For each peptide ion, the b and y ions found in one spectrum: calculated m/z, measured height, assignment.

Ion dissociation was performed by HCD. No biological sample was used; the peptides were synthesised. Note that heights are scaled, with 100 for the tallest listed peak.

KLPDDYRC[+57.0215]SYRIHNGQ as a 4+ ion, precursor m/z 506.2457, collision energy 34
147.076 100 y1
204.098 16 y2
242.186 14 b2
318.141 5 y3
455.200 3 y4
485.230 21 y11 3+
485.566 21 b11 3+
523.572 4 y12 3+
568.947 4 b13 3+
569.293 24 b5
594.266 61 y14 3+
625.969 5 b15 3+
631.960 8 y15 3+
645.810 4 y10 2+
649.795 4 b10 2+
727.341 17 y11 2+
727.846 7 b11 2+
784.855 5 y12 2+
842.368 13 y13 2+
890.895 11 y14 2+

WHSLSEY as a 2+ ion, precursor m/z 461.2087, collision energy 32
182.081 100 y1
306.150 1 b5 2+
311.124 1 y2
324.146 66 b2
411.178 21 b3
524.262 6 b4
611.294 9 b5
740.336 10 b6

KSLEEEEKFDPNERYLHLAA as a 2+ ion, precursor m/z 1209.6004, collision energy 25
411.235 15 y4
458.261 3 b4
587.304 7 b5
716.346 7 b6
843.484 9 y7
845.389 14 b7
973.484 15 b8
1004.487 4 b16 2+
1045.495 5 y17 2+
1073.016 31 b17 2+
1102.037 6 y18 2+
1120.552 17 b9
1129.558 65 b18 2+
1145.553 22 y19 2+
1165.077 38 b19 2+
1183.622 100 y10
1235.579 81 b10
1298.649 9 y11
1445.717 4 y12

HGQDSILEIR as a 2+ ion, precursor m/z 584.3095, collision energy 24
175.119 19 y1
195.088 74 b2
288.203 100 y2
323.146 14 b3
438.173 28 b4
530.330 10 y4
643.414 8 y5
730.446 42 y6
751.373 8 b7
845.473 35 y7
880.416 75 b8
973.531 66 y8
993.500 17 b9
1030.553 99 y9